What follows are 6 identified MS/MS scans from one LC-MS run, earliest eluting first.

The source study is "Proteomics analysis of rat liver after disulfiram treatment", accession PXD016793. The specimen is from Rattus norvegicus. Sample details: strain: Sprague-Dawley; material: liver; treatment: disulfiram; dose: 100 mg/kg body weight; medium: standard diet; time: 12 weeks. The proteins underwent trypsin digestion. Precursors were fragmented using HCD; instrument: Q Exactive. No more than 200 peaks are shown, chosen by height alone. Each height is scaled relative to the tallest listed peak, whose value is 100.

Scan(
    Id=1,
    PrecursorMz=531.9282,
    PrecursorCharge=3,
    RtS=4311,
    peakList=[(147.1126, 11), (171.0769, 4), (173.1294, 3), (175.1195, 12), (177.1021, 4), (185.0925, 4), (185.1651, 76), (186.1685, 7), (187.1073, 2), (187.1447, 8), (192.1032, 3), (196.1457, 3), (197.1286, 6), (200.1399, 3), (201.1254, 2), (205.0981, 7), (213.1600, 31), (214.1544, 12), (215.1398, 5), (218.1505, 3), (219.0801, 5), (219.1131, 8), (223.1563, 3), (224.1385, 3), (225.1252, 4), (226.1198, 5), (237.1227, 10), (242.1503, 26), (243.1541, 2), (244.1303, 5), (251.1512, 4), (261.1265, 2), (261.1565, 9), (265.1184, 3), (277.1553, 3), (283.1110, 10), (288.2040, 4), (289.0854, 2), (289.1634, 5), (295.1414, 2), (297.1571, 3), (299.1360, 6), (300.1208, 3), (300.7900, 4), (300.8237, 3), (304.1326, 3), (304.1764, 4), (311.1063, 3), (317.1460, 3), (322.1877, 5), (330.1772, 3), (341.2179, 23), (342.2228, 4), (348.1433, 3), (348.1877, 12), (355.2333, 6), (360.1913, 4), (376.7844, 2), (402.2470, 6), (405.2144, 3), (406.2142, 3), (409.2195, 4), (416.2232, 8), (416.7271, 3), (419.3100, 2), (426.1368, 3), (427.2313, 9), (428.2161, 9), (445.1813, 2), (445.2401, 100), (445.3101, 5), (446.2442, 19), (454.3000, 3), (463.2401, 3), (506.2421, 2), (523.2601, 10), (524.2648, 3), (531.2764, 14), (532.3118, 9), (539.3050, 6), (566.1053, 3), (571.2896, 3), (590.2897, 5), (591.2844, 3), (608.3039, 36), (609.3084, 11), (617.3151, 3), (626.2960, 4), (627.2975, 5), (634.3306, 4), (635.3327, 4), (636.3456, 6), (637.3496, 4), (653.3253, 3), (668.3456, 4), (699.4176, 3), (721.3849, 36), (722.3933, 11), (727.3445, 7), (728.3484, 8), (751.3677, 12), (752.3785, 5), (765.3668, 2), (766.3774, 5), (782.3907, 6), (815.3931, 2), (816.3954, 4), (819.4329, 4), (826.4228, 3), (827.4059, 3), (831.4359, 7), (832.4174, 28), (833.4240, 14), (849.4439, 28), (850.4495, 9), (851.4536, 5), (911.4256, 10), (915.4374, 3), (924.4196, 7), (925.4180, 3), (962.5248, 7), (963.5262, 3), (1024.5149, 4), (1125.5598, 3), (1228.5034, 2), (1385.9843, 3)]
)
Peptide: FGTYTLENEHLNR
Estimated confidence: highly likely, 90%
Cleavages seen: 10 of 12
Matched peaks:
175.1195 y1
289.1634 y2
402.2470 y3
539.3050 y4
668.3456 y5
782.3907 y6
911.4256 y7
1024.5149 y8
1125.5598 y9
205.0981 b2
765.3668 y6-NH3
177.1021 a2
Probably mixed in: HLAPGGTMVTYGGMAK, charge 3, m/z 530.93; its peaks: y1 147.1126, y2 218.1505, b2 251.1512, b3 322.1877, y4 406.2142, y6 626.2960, b7 634.3306, y7 727.3445

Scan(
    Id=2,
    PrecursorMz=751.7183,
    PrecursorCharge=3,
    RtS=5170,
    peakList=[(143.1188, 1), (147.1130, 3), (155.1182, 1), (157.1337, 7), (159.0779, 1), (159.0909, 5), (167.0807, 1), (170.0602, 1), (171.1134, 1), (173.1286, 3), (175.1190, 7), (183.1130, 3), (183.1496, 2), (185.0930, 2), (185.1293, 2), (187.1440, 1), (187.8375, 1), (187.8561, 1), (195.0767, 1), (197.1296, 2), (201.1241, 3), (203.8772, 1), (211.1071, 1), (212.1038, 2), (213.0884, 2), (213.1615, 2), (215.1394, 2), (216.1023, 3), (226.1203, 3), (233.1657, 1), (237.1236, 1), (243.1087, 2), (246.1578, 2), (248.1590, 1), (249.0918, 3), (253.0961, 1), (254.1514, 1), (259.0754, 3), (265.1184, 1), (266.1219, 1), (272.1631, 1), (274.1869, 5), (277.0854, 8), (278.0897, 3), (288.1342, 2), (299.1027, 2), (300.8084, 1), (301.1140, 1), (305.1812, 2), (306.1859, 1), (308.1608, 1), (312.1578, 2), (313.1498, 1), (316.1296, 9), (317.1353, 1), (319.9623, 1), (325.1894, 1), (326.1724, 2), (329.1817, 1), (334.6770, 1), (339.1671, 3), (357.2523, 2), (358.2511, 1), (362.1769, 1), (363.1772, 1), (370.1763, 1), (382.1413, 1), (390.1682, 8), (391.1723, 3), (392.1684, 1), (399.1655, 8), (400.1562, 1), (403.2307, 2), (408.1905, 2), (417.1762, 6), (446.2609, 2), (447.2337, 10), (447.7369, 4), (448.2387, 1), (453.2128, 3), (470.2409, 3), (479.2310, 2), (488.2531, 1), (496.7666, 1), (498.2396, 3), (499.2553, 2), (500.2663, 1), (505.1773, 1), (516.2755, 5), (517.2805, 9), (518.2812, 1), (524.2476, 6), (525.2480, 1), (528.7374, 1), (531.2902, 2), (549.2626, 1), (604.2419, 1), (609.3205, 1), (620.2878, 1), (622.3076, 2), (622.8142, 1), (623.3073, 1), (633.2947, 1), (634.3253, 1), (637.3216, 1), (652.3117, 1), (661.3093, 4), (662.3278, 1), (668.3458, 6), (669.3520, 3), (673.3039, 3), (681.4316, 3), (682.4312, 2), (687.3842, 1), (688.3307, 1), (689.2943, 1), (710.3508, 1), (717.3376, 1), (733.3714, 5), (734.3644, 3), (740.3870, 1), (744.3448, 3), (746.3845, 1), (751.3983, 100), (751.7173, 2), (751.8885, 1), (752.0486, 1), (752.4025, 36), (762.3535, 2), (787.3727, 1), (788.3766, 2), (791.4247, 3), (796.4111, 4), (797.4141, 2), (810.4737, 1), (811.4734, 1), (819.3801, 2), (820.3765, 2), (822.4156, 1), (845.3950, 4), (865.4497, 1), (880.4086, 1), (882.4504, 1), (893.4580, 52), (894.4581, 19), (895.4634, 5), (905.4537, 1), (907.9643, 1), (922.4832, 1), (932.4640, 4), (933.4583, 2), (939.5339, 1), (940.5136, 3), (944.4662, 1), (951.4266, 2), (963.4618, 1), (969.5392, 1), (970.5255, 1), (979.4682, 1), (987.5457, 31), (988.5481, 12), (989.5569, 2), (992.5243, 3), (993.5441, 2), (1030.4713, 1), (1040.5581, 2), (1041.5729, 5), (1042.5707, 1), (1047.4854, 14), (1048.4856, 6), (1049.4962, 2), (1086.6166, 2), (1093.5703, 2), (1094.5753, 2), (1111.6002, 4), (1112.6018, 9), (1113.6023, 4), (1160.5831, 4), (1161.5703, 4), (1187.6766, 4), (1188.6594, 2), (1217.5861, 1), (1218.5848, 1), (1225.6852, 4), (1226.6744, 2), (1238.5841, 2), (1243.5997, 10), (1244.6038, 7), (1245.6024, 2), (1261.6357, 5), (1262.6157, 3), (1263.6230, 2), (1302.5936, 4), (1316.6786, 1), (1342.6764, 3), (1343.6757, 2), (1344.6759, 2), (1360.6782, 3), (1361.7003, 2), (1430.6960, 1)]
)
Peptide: [Gln->pyro-Glu]-QVQNAHTGLDLTVPQHQEVR
Estimated confidence: almost certain, 99%
Cleavages seen: 18 of 19
Matched peaks:
175.1190 y1
274.1869 y2
403.2307 y3
531.2902 y4
668.3458 y5
334.6770 y5^2
796.4111 y6
893.4580 y7
447.2337 y7^2
992.5243 y8
496.7666 y8^2
1093.5703 y9
865.4497 y15^2
211.1071 b2
339.1671 b3
453.2128 b4
524.2476 b5
661.3093 b6
762.3535 b7
819.3801 b8
932.4640 b9
1047.4854 b10
1160.5831 b11
1261.6357 b12
1360.6782 b13
488.2531 y8-NH3^2
1188.6594 y10-H2O
744.3448 b7-H2O
1030.4713 b10-NH3
1243.5997 b12-H2O
622.3076 b12-H2O^2
1342.6764 b13-H2O
183.1130 a2
734.3644 a7
751.7173 precursor^3
254.1514 int TGL-H2O
272.1631 int TGL
325.1894 int VPQ
363.1772 int PQH
447.7369 y7^2 isotope
448.2387 y7^2 2nd isotope
525.2480 b5 isotope
622.8142 b12-H2O^2 isotope
669.3520 y5 isotope
752.0486 precursor^3 isotope
797.4141 y6 isotope
820.3765 b8 isotope
894.4581 y7 isotope
895.4634 y7 2nd isotope
1048.4856 b10 isotope
1049.4962 b10 2nd isotope
1094.5753 y9 isotope
1244.6038 b12-H2O isotope
1245.6024 b12-H2O 2nd isotope
1343.6757 b13-H2O isotope
1344.6759 b13-H2O 2nd isotope

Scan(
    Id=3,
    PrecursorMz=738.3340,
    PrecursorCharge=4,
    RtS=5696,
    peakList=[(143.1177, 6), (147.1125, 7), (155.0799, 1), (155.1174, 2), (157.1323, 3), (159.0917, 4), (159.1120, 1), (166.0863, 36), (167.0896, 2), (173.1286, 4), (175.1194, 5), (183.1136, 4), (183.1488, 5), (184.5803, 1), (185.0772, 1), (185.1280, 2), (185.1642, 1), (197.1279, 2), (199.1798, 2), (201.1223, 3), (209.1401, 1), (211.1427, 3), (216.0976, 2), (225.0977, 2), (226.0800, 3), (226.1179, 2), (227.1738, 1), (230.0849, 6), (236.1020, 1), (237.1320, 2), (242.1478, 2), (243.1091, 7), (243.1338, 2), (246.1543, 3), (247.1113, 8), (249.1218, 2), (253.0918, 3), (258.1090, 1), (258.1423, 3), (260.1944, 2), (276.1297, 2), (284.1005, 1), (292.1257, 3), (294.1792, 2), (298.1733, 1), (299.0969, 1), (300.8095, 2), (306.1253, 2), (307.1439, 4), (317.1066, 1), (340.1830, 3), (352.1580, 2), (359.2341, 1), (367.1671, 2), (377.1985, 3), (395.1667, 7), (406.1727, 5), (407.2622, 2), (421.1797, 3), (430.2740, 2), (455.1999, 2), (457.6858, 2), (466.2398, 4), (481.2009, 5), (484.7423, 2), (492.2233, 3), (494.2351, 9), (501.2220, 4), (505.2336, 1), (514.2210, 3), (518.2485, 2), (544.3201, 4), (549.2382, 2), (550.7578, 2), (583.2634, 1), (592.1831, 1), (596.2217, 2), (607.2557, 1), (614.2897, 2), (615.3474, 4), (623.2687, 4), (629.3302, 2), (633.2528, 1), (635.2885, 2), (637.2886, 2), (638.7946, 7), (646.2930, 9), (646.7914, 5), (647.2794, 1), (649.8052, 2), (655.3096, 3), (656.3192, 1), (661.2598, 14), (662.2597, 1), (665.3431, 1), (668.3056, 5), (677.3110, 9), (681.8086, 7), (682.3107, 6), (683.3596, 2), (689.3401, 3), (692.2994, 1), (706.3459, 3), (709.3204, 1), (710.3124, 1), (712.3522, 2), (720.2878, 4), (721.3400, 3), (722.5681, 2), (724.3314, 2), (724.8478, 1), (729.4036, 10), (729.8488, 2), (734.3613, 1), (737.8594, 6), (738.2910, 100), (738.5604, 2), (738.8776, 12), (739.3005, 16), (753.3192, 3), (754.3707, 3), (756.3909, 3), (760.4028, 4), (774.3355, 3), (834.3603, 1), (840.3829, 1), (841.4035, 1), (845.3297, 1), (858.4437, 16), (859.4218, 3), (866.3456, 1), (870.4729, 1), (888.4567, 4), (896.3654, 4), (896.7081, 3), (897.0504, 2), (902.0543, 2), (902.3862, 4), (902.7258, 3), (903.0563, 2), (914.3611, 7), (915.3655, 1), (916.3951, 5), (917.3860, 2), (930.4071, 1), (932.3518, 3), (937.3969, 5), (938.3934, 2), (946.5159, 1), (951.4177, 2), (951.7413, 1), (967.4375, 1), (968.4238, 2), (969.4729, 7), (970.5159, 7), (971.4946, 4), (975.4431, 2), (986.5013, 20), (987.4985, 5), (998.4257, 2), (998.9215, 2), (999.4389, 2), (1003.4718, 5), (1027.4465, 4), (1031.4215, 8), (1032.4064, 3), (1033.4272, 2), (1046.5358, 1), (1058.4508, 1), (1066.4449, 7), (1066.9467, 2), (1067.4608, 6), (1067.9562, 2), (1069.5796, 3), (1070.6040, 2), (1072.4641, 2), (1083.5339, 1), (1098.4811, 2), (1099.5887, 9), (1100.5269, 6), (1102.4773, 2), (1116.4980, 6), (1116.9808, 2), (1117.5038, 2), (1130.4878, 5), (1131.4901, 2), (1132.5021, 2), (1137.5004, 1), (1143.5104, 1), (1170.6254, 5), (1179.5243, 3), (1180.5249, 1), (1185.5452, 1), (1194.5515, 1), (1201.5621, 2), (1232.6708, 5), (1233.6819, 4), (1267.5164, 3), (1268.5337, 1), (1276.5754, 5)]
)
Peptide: VM[Oxidation]WNTAVHSEFIHDHVDYGFQNC[Carbamidomethyl]K
Estimated confidence: highly likely, 90%
Cleavages seen: 11 of 23
Matched peaks:
147.1125 y1
307.1439 y2
421.1797 y3
549.2382 y4
753.3192 y6
916.3951 y7
1031.4215 y8
1130.4878 y9
998.4257 y16^2
1116.4980 y18^2
902.0543 y22^3
247.1113 b2
1058.4508 y17-NH3^2
1143.5104 y19-NH3^2
183.1136 b2-CH4SO
159.0917 immonium W
902.3862 y22^3 isotope
902.7258 y22^3 2nd isotope
903.0563 y22^3 3rd isotope
998.9215 y16^2 isotope
1131.4901 y9 isotope
1132.5021 y9 2nd isotope

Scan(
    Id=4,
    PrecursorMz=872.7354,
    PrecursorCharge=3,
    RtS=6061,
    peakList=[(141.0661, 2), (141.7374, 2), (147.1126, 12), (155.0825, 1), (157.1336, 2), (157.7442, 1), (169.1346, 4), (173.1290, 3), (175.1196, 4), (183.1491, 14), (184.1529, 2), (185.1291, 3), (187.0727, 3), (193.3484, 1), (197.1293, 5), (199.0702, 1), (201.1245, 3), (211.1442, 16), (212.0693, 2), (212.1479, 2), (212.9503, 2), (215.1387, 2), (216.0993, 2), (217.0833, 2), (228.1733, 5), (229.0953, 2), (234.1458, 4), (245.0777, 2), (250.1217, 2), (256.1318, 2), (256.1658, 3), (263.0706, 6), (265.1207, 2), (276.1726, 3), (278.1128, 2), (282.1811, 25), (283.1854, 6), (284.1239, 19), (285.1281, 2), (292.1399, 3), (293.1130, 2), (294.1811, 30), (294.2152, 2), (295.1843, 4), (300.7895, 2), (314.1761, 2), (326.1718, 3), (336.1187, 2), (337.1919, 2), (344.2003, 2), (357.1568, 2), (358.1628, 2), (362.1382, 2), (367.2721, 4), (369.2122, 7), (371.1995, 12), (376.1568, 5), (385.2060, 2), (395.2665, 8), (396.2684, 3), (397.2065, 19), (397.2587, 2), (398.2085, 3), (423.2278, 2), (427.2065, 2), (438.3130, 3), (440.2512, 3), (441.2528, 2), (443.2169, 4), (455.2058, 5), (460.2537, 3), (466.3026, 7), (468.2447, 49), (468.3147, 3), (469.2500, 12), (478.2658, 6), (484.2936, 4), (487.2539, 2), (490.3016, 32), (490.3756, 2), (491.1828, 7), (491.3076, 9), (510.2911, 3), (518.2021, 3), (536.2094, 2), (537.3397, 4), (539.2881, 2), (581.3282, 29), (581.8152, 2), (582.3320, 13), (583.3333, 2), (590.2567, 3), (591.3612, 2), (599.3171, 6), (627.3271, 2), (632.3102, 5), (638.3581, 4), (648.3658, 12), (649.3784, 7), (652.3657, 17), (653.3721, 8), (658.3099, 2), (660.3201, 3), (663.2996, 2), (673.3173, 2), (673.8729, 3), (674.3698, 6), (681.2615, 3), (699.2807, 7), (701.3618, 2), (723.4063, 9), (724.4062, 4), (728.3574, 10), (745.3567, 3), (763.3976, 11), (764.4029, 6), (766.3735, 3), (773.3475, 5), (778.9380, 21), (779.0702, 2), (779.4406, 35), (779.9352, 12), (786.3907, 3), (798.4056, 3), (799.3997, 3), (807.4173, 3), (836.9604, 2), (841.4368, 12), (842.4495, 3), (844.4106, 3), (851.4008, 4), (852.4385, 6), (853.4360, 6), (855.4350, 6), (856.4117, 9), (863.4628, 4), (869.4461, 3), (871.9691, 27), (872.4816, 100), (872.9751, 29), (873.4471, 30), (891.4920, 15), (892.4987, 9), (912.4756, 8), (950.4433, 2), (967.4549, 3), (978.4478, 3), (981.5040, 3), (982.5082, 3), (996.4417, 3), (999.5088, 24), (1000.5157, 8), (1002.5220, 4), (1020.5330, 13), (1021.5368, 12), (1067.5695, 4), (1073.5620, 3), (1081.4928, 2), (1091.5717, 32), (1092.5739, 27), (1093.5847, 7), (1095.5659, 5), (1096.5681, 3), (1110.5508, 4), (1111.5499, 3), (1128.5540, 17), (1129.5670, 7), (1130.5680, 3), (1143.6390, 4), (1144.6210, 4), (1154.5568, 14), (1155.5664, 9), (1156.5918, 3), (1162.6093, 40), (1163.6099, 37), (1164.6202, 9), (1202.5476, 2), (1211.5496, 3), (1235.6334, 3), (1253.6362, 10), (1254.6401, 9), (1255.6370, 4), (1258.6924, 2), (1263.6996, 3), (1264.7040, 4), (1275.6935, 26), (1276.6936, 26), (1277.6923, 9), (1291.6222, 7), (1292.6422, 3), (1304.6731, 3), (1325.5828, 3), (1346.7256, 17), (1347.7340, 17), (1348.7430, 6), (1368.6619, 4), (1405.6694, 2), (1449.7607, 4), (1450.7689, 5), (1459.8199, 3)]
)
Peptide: EDPGHYPSLTNNYESALEDLHSK
Estimated confidence: almost certain, 99%
Cleavages seen: 16 of 22
Matched peaks:
147.1126 y1
234.1458 y2
371.1995 y3
484.2936 y4
599.3171 y5
728.3574 y6
841.4368 y7
912.4756 y8
999.5088 y9
1128.5540 y10
1291.6222 y11
1405.6694 y12
245.0777 b2
536.2094 b5
699.2807 b6
996.4417 b9
1211.5496 b11
1325.5828 b12
663.2996 b12^2
981.5040 y9-H2O
1110.5508 y10-H2O
950.4433 y17-H2O^2
518.2021 b5-H2O
681.2615 b6-H2O
978.4478 b9-H2O
217.0833 a2
982.5082 y9-H2O isotope
1000.5157 y9 isotope
1111.5499 y10-H2O isotope
1129.5670 y10 isotope
1130.5680 y10 2nd isotope
Probably mixed in: ADPLALAAEKDGTPVFK, charge 2, m/z 871.97; its peaks: b2 187.0727, b3 284.1239, y2 294.1811, b4 397.2065, b5 468.2447, y4 490.3016, b6 581.3282, b7 652.3657, b8 723.4063, y7 763.3976, y8 891.4920, y9 1020.5330, y10 1091.5717, b11 1095.5659, y11 1162.6093, b13 1253.6362, y12 1275.6935, y13 1346.7256, b15 1449.7607, y14 1459.8199

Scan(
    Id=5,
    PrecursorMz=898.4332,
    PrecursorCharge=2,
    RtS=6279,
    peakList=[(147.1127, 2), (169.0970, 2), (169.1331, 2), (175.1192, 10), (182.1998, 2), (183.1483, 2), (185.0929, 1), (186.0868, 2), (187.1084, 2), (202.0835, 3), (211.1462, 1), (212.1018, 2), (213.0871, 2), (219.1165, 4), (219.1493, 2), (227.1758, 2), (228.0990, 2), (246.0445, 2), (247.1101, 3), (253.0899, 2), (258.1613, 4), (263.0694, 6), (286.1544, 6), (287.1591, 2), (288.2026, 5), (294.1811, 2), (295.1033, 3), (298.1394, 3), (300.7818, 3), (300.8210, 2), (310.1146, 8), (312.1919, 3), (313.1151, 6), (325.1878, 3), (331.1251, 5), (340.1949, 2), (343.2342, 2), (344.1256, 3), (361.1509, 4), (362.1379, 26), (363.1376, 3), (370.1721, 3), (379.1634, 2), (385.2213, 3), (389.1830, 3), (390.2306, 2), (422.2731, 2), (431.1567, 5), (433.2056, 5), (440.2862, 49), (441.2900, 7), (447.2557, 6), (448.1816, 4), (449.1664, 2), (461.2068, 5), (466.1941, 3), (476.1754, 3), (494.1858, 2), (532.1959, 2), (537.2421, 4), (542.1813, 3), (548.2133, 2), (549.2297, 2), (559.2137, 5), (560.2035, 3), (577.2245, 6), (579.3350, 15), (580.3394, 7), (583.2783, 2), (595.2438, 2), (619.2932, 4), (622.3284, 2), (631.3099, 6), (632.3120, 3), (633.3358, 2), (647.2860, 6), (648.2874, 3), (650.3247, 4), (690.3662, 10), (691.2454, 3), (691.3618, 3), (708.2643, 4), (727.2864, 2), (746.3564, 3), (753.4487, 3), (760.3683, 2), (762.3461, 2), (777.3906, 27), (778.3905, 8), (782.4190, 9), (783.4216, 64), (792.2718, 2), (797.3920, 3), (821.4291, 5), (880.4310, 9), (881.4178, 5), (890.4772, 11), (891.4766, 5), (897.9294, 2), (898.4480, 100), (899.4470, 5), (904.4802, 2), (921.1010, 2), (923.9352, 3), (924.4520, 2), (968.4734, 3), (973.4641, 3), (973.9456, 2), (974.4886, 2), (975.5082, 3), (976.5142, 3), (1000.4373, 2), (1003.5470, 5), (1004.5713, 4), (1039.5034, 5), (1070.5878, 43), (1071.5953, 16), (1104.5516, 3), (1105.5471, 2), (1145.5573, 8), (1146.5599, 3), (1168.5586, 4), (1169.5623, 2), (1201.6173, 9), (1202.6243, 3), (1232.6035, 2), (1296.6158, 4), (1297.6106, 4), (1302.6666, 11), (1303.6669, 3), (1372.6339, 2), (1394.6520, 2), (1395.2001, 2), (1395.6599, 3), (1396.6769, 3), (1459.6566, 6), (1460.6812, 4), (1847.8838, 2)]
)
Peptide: ESNYTMPGYALEPPVK
Estimated confidence: highly likely, 90%
Cleavages seen: 8 of 15
Matched peaks:
147.1127 y1
343.2342 y3
440.2862 y4
753.4487 y7
1070.5878 y10
1201.6173 y11
1302.6666 y12
331.1251 b3
494.1858 b4
422.2731 y4-H2O
313.1151 b3-H2O
476.1754 b4-H2O
577.2245 b5-H2O
708.2643 b6-H2O
466.1941 a4
294.1811 int PPV
361.1509 int NYT-H2O
379.1634 int NYT
389.1830 int PGYA
631.3099 int PGYALE
441.2900 y4 isotope
632.3120 int PGYALE isotope
1071.5953 y10 isotope
1202.6243 y11 isotope
1303.6669 y12 isotope

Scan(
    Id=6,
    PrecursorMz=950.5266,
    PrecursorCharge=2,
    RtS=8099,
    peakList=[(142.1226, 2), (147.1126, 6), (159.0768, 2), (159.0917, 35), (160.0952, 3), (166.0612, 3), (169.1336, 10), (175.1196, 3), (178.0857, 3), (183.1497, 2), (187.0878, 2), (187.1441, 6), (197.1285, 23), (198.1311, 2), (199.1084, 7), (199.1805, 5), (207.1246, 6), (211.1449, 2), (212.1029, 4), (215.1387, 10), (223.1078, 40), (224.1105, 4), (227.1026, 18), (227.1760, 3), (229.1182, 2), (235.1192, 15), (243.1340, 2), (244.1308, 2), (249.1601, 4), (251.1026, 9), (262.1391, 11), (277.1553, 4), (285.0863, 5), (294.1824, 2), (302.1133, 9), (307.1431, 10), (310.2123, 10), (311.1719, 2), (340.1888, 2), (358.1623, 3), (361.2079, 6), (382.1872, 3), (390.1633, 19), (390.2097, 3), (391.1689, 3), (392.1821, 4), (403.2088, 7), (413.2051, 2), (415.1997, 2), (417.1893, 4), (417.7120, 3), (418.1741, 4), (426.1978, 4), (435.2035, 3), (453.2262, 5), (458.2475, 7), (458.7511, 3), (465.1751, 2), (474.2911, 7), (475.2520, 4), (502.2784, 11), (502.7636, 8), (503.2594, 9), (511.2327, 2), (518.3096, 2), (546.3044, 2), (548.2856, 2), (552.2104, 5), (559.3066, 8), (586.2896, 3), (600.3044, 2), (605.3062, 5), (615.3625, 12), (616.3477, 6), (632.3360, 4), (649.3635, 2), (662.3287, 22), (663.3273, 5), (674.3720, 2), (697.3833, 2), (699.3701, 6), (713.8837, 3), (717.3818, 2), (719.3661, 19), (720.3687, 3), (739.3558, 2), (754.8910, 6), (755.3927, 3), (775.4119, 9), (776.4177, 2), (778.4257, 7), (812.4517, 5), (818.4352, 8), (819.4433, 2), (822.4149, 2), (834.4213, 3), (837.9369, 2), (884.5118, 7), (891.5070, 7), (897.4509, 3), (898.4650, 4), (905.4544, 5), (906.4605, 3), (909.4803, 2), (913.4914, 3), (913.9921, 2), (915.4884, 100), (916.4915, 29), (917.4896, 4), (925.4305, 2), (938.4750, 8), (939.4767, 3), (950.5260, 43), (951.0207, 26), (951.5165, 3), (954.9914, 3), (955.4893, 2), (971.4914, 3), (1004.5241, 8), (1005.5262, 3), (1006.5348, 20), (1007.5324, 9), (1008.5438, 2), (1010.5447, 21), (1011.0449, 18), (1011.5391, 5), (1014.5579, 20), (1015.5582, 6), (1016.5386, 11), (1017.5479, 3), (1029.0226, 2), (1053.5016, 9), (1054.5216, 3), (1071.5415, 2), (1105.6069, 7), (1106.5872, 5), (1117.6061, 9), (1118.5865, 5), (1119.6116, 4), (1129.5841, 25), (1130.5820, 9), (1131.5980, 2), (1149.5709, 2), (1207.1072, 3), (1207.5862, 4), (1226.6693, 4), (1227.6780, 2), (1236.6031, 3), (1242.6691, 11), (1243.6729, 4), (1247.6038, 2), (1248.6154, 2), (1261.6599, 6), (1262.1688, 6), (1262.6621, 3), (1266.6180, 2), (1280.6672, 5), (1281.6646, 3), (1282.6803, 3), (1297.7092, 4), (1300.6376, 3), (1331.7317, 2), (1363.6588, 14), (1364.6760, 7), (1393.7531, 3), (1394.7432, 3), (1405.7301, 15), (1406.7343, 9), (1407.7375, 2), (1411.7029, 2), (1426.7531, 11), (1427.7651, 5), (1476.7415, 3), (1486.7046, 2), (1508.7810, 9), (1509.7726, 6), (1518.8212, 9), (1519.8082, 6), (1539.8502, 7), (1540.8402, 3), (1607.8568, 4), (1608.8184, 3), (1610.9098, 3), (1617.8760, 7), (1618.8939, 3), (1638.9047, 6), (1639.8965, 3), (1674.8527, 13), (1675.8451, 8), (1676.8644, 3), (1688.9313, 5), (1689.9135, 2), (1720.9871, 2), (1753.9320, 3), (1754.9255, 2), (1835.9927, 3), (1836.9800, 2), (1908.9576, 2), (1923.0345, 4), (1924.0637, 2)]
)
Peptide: LIEFLERDPLAELVDK
Estimated confidence: highly likely, 90%
Cleavages seen: 8 of 15
Matched peaks:
147.1126 y1
262.1391 y2
361.2079 y3
474.2911 y4
674.3720 y6
884.5118 y8
227.1760 b2
1016.5386 b8
1226.6693 b10
1297.7092 b11
649.3635 b11^2
1426.7531 b12
713.8837 b12^2
1539.8502 b13
1638.9047 b14
1753.9320 b15
244.1308 y2-H2O
199.1805 a2
1610.9098 a14
950.5260 precursor^2
951.0207 precursor^2 isotope
951.5165 precursor^2 2nd isotope
1017.5479 b8 isotope
1227.6780 b10 isotope
1427.7651 b12 isotope
1639.8965 b14 isotope
1754.9255 b15 isotope